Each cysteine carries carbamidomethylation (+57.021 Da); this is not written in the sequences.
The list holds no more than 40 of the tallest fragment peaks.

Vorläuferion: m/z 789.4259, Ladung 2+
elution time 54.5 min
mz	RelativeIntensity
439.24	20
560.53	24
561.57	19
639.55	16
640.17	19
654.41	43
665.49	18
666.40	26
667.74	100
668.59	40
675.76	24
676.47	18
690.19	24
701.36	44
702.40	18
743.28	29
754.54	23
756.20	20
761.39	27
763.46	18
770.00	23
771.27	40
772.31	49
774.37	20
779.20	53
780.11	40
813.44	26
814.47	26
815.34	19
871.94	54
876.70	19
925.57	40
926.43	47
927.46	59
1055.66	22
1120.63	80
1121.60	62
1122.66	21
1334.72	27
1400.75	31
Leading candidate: no peptide assigned
Measured neutral mass: 1576.837 Da

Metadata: Digestion: trypsin. Note that the data were acquired on LTQ Orbitrap Elite with CID fragmentation. Expect fragment mass errors of up to 0.5 m/z.